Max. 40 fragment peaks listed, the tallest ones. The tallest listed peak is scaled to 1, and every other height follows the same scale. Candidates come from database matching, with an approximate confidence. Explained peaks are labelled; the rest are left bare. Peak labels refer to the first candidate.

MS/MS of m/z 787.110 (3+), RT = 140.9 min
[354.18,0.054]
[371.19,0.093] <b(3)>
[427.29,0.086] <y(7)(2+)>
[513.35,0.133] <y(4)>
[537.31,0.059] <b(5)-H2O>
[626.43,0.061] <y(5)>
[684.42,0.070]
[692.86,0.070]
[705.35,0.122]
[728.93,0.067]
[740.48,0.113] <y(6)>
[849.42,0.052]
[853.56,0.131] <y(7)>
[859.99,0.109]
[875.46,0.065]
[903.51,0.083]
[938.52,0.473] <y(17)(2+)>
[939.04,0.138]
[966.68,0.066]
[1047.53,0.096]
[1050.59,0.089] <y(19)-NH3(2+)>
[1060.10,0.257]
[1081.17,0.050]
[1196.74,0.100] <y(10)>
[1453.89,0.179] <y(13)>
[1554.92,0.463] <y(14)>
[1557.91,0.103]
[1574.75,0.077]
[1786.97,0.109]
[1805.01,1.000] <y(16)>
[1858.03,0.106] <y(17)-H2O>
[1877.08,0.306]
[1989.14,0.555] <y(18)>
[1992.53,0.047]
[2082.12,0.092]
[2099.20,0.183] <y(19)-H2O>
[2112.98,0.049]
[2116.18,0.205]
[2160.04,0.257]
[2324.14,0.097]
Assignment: ELQLASYTSGLETLLNIPIKR
Conf.: near certain, 99%
Modifications: none
Share of listed intensity explained: 59%
Cleavages seen: 10 of 20
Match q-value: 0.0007
Protein match: Desmoplakin (DSP, P15924)
Neutral mass: 2358.308 Da
Peptide ends: one end was not made by the enzyme

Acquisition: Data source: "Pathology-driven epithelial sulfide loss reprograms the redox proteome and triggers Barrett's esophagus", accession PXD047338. In terms of species, the sample is from Homo sapiens. The study examines protein persulfidation and total proteome changes in esophageal epithelium across healthy squamous, reflux-exposed (GERD) and metaplastic (Barrett's esophagus) tissue from patients. Experimental models altering hydrogen sulfide levels are also used. Experimental condition: material: esophageal biopsy. Peptides were generated by digestion with trypsin. The experiment used timsTOF Pro 2 as its mass spectrometer.